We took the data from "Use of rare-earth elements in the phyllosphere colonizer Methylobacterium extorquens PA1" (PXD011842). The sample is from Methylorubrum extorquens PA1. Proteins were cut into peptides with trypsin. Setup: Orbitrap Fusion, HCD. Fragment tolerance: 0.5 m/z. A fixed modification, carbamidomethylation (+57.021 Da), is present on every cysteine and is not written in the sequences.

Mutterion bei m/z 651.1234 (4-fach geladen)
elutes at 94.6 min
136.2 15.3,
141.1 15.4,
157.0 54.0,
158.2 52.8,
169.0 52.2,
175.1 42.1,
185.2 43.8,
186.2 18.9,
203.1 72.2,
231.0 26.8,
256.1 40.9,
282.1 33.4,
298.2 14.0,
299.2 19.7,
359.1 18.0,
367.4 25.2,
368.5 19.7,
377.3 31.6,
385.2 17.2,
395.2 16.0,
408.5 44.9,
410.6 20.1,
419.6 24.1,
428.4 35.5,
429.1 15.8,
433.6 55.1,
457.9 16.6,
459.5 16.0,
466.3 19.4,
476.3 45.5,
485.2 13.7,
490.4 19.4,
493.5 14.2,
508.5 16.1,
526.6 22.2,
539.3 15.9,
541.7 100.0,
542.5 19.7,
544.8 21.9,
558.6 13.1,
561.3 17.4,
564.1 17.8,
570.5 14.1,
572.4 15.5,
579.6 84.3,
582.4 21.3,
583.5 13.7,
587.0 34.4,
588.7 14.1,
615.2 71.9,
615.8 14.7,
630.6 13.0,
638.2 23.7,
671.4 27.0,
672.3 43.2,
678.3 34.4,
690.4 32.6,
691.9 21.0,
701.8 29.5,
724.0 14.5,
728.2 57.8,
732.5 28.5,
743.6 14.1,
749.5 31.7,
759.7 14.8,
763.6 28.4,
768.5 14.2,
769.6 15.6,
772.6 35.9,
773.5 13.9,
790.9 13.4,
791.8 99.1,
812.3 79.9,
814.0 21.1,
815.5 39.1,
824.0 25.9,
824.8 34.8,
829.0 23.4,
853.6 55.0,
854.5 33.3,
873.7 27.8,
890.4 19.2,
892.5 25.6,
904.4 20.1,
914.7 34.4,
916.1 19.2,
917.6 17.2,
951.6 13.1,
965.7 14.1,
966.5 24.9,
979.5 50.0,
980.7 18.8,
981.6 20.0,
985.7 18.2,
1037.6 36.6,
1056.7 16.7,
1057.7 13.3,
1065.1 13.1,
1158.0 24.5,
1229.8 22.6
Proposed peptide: MVGPDRIPIPALLATAAVHNYLIR (prob. 0.99)
Molecular formula: C119H197N33O30S | Calculated monoisotopic mass: 2600.4625 Da | Precursor error: +0.8 ppm | Cleavages seen: 13 of 23 | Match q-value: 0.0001 | Neutral mass: 2600.464 Da
Fragment matches: immonium Y 136.2 | y1-H2O 157.0 | y1 175.1 | a2 203.1 | b2 231.0 | b4 385.2 | y6²⁺ 408.5 | b8²⁺ 433.6 | y7²⁺ 457.9 | b9²⁺ 490.4 | y8²⁺ 493.5 | y15³⁺ 541.7 | y16³⁺ or y10²⁺ 579.6 | y12²⁺ 671.4 | y5 678.3 | y13²⁺ 728.2 | y14²⁺ 763.6 | y15²⁺ 812.3 | y6 815.5 | y7 914.7 | b9 979.5 | b9 13C 980.7 | y8 985.7 | y9 1056.7 | y9 13C 1057.7 | y21²⁺ or b22²⁺ 1158.0